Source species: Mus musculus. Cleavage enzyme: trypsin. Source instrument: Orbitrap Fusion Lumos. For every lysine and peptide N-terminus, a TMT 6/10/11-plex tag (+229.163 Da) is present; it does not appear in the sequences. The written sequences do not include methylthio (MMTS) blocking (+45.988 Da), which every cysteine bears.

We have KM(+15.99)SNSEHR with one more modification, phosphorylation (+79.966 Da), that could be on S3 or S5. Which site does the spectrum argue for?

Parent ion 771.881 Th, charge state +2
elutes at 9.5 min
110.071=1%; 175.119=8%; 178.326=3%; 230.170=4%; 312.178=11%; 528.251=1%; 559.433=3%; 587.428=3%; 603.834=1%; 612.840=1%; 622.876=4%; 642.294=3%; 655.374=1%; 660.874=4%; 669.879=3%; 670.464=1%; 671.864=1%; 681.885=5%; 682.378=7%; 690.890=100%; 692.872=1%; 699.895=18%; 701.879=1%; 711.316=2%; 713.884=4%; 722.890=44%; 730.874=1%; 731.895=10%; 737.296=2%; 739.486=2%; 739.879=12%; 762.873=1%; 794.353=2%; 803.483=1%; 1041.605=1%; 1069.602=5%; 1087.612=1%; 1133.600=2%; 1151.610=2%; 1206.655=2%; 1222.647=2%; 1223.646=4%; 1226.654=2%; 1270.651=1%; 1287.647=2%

Agreement with y4 at 528.251 and y5 at 642.294 is found for S3 but not for S5. S3 carries the modification: KM(+15.99)S(+79.97)NSEHR.

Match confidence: secure, 99%
Fragment ions: 175.119 y1; 312.178 y2; 528.251 y4; 642.294 y5; 587.428 b1; 711.316 y6-H3PO4; 670.464 b2-CH4SO; 803.483 b3-H3PO4; 1133.600 b6-H3PO4; 1270.651 b7-H3PO4; 559.433 a1; 722.890 prec-H3PO4^2; 739.879 prec-CH4SO^2; 762.873 prec-H2O^2; 110.071 H immonium; 230.170 intact tag